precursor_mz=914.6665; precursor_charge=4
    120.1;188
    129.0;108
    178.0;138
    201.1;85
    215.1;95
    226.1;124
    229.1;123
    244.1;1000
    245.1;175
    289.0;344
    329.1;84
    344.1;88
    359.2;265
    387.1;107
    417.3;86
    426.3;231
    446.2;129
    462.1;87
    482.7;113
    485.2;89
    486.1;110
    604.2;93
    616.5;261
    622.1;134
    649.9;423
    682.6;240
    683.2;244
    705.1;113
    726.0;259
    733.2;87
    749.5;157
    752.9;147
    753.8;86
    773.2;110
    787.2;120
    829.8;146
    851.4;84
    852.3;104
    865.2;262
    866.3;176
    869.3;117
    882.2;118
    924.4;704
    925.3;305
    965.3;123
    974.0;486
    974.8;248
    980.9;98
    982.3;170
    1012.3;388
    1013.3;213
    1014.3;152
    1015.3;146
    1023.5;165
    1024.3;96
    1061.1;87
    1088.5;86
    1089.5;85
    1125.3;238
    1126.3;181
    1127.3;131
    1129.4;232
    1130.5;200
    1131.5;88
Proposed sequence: C(cam)QPFAEAGAEVKDTPMDVVEAADVIFC(cam)C(cam)VSDPK [confident, 99%]
Modified residues: carbamidomethylation on C1, carbamidomethylation on C27 and carbamidomethylation on C28
Elemental formula: C156H243N39O54S4
Matched intensity: 47%
Backbone bonds with an ion: 13 of 32
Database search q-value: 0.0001
Measured neutral mass: 3654.637 Da
Stretches of unproven order: C1-Q2, P3-A5, A7-T14, P15-D17, E20-V24, C27-V29, P32-K33
Fragment assignments:
    120.1;188 (imm. F)
    129.0;108 (y1-H2O)
    178.0;138 (none)
    201.1;85 (none)
    215.1;95 (none)
    226.1;124 (y2-H2O)
    229.1;123 (none)
    244.1;1000 (y2)
    245.1;175 (none)
    289.0;344 (b2)
    329.1;84 (none)
    344.1;88 (none)
    359.2;265 (y3)
    387.1;107 (none)
    417.3;86 (none)
    426.3;231 (none)
    446.2;129 (y4)
    462.1;87 (none)
    482.7;113 (none)
    485.2;89 (none)
    486.1;110 (none)
    604.2;93 (b5)
    616.5;261 (none)
    622.1;134 (none)
    649.9;423 (none)
    682.6;240 (none)
    683.2;244 (none)
    705.1;113 (y6 or a6)
    726.0;259 (none)
    733.2;87 (b6)
    749.5;157 (none)
    752.9;147 (b14^2)
    753.8;86 (none)
    773.2;110 (none)
    787.2;120 (b7-NH3)
    829.8;146 (none)
    851.4;84 (none)
    852.3;104 (none)
    865.2;262 (y7)
    866.3;176 (y7 isotope)
    869.3;117 (none)
    882.2;118 (none)
    924.4;704 (b17^2)
    925.3;305 (none)
    965.3;123 (none)
    974.0;486 (b18^2)
    974.8;248 (none)
    980.9;98 (none)
    982.3;170 (none)
    1012.3;388 (y8)
    1013.3;213 (y8 isotope)
    1014.3;152 (none)
    1015.3;146 (none)
    1023.5;165 (b19^2)
    1024.3;96 (none)
    1061.1;87 (none)
    1088.5;86 (none)
    1089.5;85 (none)
    1125.3;238 (y9)
    1126.3;181 (y9 isotope)
    1127.3;131 (none)
    1129.4;232 (none)
    1130.5;200 (none)
    1131.5;88 (none)

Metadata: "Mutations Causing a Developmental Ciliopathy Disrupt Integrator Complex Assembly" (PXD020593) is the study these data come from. Species in the dataset: Drosophila melanogaster and Homo sapiens. Proteins were digested with trypsin. Mass spectrometer: Orbitrap Fusion. Fragment m/z values are accurate only to about 0.5.